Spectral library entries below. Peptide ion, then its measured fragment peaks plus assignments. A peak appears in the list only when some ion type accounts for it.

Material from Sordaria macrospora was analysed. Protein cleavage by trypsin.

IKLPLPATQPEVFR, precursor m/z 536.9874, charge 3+
141.102:296 [internal-PA-CO]
169.097:577 [internal-PA]
175.119:686 [y1]
183.149:709 [internal-LP-CO]
211.144:715 [internal-LP]
227.103:413 [internal-PE]
230.113:312 [internal-TQ]
242.186:720 [b2]
252.135:603 [internal-PAT-H2O]
270.145:223 [internal-PAT]
305.162:216 [y2-NH3]
322.186:460 [y2]
326.171:240 [internal-PEV]
355.269:442 [b3]
398.203:496 [internal-PATQ]
421.256:908 [y3]
452.324:477 [b4]
550.298:693 [y4]
565.406:616 [b5]
630.319:268 [y5-NH3]
647.349:10000 [y5]
733.495:352 [b7]
758.382:428 [y6-NH3]
775.407:478 [y6]
816.539:275 [b8-H2O]
876.456:726 [y7]
947.487:312 [y8]
1026.538:749 [y9-H2O]
1044.549:718 [y9]
Confidence in the match: 99%

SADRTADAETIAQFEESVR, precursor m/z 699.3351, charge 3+
159.076:332 [b2]
175.119:1042 [y1]
200.103:674 [internal-AQ]
274.187:274 [y2]
361.218:1371 [y3]
459.202:415 [b9²⁺]
490.263:1816 [y4]
602.286:749 [b6]
619.303:3660 [y5]
717.313:2986 [b7]
766.372:7607 [y6]
788.350:1915 [b8]
876.420:1594 [y7-H2O]
877.413:2430 [y7-NH3]
889.398:427 [a9]
894.432:5405 [y7]
917.396:3472 [b9]
948.449:311 [y8-NH3]
965.466:10000 [y8]
1000.431:8975 [b10-H2O]
1018.441:8359 [b10]
1078.546:1038 [y9]
1131.529:792 [b11]
1179.589:389 [y10]
1180.592:426 [y10 isotope]
1202.549:682 [b12]
1330.615:267 [b13]
Confidence in the match: 99%